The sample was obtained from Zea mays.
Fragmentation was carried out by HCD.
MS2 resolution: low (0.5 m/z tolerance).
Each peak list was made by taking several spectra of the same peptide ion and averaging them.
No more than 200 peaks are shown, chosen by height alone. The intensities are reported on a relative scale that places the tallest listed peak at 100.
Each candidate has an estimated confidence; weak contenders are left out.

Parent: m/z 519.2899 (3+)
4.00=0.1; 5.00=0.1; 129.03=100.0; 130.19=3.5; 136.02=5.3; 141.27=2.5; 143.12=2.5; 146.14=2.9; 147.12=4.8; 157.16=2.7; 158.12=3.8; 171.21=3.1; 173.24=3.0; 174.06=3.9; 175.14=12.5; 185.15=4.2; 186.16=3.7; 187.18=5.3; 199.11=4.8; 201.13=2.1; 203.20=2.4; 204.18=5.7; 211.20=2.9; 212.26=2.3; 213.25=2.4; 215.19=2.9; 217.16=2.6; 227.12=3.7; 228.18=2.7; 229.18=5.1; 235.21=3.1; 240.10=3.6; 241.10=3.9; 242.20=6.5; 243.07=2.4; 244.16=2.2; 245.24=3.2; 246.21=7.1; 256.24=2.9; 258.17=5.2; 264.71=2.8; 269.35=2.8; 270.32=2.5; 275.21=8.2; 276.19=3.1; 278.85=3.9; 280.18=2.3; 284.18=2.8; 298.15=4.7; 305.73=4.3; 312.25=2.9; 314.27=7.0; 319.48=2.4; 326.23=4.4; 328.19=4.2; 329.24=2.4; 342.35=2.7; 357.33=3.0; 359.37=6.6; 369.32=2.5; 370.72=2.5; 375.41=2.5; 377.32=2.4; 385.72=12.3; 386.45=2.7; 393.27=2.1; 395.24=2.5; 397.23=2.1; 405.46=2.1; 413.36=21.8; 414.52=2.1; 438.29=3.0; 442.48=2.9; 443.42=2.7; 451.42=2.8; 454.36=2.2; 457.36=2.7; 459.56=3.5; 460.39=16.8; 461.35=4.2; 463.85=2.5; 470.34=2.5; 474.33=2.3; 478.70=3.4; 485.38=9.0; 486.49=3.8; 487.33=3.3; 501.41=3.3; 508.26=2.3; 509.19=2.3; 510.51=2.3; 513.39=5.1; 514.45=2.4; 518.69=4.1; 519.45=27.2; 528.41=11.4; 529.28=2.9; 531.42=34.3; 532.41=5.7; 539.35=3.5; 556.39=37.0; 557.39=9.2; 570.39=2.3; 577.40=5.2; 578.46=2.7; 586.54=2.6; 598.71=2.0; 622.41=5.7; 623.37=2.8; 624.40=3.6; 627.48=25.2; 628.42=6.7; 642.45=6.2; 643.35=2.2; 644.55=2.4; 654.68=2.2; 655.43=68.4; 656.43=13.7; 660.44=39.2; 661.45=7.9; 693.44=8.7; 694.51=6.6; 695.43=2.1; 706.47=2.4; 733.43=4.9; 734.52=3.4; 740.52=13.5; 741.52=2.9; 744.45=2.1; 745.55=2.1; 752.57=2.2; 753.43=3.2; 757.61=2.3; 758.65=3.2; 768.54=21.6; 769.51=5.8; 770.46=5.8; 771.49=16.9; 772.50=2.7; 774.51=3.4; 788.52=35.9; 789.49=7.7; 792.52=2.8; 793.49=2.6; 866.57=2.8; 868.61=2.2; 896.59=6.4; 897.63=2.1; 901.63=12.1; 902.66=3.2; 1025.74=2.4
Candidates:
1) AREQAVIQEATIAR, near certain
Modified residues: none; Chemical formula: C65H114N22O22; Monoisotopic mass: 1554.8478 Da; Residues whose order the peaks leave open: A1-E3
Peak annotations:
  175.14 y1
  246.21 y2
  357.33 b3
  359.37 y3
  385.72 y7-H2O^2
  460.39 y4
  461.35 y4 iso1
  485.38 b4
  486.49 b4 iso1
  528.41 a5
  531.42 y5
  532.41 y5 iso1
  556.39 b5
  557.39 b5 iso1
  627.48 a6
  655.43 b6
  656.43 b6 iso1
  660.44 y6
  661.45 y6 iso1
  740.52 a7
  768.54 b7
  769.51 b7 iso1
  771.49 y7-NH3
  772.50 y7-NH3 iso1
  788.52 y7
  789.49 y7 iso1
  896.59 b8
  897.63 b8 iso1
  901.63 y8
  902.66 y8 iso1